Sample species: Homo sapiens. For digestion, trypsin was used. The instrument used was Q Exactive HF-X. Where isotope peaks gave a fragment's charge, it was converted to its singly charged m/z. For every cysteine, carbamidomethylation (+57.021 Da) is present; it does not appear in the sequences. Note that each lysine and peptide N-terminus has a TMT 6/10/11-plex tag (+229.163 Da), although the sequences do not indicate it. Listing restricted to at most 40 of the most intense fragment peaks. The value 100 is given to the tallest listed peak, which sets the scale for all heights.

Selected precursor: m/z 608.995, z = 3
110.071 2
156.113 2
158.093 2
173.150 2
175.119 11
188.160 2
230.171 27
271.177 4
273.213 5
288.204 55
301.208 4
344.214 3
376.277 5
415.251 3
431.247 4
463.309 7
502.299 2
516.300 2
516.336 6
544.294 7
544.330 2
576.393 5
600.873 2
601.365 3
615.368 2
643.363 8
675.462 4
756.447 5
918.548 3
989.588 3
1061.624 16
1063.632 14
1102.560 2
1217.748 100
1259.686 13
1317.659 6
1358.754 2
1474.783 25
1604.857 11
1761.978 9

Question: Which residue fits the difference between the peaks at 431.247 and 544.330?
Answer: gap=113.083; residue=leucine or isoleucine (L/I); residue mass=113.084

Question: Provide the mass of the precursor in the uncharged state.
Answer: Using (m/z − 1.00728) × 3, the mass is 1823.963 Da.

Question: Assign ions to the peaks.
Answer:
mz,ion
158.093,y1-NH3
175.119,y1
230.171,intact tag
271.177,y2-NH3
288.204,y2
344.214,b1
431.247,b2
502.299,y4
516.300,b5-NH3^2
516.336,a3
544.330,b3
1259.686,b7-CH4SO
1358.754,b8-CH4SO

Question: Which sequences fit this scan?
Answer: NSIM(ox)KCDVDIR (99%)

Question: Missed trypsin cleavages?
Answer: Yes: after K5 (1 in all).

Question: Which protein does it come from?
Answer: Actin, cytoplasmic 2 (ACTG1, P63261), residues 280 to 290 (not unique: other genes encoding it, 2).

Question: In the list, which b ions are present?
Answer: b1, b2 and b3.

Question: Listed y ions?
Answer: y1, y2 and y4.